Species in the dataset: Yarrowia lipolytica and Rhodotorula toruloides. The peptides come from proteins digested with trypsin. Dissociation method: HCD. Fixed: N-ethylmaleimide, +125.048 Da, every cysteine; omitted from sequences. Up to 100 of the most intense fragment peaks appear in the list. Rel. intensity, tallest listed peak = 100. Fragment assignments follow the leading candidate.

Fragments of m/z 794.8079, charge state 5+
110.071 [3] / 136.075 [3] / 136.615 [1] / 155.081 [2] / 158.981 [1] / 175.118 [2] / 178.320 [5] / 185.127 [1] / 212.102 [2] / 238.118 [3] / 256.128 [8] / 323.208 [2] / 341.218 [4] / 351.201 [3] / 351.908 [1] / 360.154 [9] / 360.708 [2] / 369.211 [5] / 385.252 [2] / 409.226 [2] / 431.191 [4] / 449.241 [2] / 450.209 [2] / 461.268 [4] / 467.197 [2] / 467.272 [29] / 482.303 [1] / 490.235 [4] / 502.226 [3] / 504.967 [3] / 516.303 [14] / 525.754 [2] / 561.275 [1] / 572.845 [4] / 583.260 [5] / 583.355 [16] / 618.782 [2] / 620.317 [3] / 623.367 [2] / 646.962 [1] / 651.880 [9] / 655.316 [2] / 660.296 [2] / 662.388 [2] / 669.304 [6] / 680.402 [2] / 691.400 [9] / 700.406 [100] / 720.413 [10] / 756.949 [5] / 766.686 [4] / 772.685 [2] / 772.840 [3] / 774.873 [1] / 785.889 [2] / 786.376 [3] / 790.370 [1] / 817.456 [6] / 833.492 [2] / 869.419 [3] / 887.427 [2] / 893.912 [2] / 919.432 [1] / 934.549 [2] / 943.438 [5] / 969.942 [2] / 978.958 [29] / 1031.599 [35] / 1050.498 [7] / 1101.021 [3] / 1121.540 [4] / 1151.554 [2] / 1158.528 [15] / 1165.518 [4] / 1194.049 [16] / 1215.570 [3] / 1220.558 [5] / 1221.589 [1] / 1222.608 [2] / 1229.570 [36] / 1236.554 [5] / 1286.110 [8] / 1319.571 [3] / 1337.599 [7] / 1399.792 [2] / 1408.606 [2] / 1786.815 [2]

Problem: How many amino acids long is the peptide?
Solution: 37 amino acid residues.

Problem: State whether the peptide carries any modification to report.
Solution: None to report.

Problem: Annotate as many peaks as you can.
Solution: 175.118 [y1], 385.252 [y3], 583.355 [y5], 720.413 [y6], 360.708 [y6(2+)], 833.492 [y7], 934.549 [y8], 1031.599 [y9], 516.303 [y9(2+)], 572.845 [y10(2+)], 623.367 [y11(2+)], 651.880 [y12(2+)], 1399.792 [y13], 700.406 [y13(2+)], 467.272 [y13(3+)], 756.949 [y14(2+)], 504.967 [y14(3+)], 786.376 [b7], 887.427 [b8], 1050.498 [b9], 525.754 [b9(2+)], 1165.518 [b10], 583.260 [b10(2+)], 1236.554 [b11], 618.782 [b11(2+)], 1337.599 [b12], 669.304 [b12(2+)], 1786.815 [b16], 893.912 [b16(2+)], 943.438 [b17(2+)], 978.958 [b18(2+)], 1101.021 [b20(2+)], 1158.528 [b21(2+)], 772.685 [b21(3+)], 1194.049 [b22(2+)], 1229.570 [b23(2+)], 1286.110 [b24(2+)], 691.400 [y13-18(2+)], 869.419 [b8-18], 660.296 [b12-18(2+)], 969.942 [b18-18(2+)], 1220.558 [b23-18(2+)], 155.081 [internal-PG], 185.127 [internal-AL], 212.102 [internal-PN], 238.118 [internal-PGT-18], 256.128 [internal-PGT], 360.154 [internal-PFD], 369.211 [internal-LPGT], 431.191 [internal-APFD], 450.209 [internal-PNTH], 502.226 [internal-PFDAA], 620.317 [internal-PNTHVA], 110.071 [H immonium], 136.075 [Y immonium]

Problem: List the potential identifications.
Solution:
  LFSHETATYDATPNTHVAPFDAALPGTLPTLHPTPLR: 99%